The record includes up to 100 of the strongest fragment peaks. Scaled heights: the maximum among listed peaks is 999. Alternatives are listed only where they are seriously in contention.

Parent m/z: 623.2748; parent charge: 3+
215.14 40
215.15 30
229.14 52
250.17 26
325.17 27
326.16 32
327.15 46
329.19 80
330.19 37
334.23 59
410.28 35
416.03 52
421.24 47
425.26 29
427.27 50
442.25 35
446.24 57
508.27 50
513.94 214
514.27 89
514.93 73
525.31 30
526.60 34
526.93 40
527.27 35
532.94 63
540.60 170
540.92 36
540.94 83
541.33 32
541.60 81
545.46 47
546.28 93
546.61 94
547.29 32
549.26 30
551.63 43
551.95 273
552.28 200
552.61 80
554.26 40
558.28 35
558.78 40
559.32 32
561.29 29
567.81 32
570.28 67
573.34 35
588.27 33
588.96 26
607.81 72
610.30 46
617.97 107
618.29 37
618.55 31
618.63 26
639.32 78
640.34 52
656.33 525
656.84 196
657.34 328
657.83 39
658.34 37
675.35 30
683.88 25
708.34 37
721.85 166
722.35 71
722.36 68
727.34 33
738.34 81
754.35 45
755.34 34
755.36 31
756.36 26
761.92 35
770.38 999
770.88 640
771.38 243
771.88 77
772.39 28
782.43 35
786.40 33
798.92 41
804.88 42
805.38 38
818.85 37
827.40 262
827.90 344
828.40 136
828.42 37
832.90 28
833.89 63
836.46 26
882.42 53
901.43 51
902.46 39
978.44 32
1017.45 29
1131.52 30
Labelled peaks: y4 at 639.32, y7 +SHN(+0.98) at 978.44, y10 2+ +PVH at 656.33, y11 2+ +M at 721.85, y12 2+ +P at 770.38, y12 3+ at 513.94, y13 2+ +N at 827.40, y13 3+ at 551.95, b2 +DV at 215.14, b3 +N at 329.19
Best match: DVNPMPVHSHN(+0.98)DYWR 65% / none of these 35%

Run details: The material is from Saccharomyces cerevisiae. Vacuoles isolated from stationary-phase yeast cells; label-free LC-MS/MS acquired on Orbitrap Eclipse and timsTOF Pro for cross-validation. Sample conditions: strain: BY4741; material: isolated vacuoles; genotype: vps35 deletion; time: stationary phase. enzyme=trypsin. Low-resolution MS/MS; allow 0.5 m/z on fragment masses.